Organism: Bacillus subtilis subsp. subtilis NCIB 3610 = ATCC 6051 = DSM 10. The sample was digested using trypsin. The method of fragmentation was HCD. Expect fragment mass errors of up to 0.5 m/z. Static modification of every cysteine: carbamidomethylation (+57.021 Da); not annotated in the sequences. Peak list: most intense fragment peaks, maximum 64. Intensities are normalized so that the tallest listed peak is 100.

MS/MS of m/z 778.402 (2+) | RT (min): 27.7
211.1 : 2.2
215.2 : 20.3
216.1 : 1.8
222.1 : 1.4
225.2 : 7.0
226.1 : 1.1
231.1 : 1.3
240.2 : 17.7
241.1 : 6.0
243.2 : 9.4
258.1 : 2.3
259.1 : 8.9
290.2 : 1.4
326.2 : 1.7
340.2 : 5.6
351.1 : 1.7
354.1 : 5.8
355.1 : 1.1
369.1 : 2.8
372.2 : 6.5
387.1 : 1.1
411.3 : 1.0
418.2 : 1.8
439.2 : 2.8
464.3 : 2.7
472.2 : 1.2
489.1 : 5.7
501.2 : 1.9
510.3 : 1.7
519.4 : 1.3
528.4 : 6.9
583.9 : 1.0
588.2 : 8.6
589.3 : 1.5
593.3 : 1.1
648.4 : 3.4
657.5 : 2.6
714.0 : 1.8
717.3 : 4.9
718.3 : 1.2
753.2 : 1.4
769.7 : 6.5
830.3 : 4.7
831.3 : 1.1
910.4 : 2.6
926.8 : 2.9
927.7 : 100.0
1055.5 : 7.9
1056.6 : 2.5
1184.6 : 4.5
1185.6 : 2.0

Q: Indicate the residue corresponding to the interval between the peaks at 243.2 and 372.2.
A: A difference of 129.0 is observed; it matches glutamate (E), residue mass 129.0.

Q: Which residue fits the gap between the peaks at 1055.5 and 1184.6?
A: Gap of 129.1 observed, consistent with residue mass 129.0 for glutamate (E).

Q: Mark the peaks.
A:
y4 489.1
y5 588.2
y6 717.3
y7 830.3
y8 927.7
y8++ 464.3
y9 1055.5
y9++ 528.4
y10 1184.6
y11++ 657.5
b2 243.2
b3 372.2
y8-NH3 910.4
y11-H2O++ 648.4
b2-H2O 225.2
b3-H2O 354.1
a2 215.2
b3-H2O M+1 355.1
y5 M+1 589.3
y6 M+1 718.3
y7 M+1 831.3
y9 M+1 1056.6
y10 M+1 1185.6

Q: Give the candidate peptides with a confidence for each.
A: EIEEKPLEVAQDR
Confidence in the match: very high

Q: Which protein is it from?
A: Uncharacterized protein YuaE (yuaE, O32078), residues 63 to 75.

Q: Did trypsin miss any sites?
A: Missed sites: 0.

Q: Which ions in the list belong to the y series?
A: y4, y5, y6, y7, y8, y9, y10 and y11.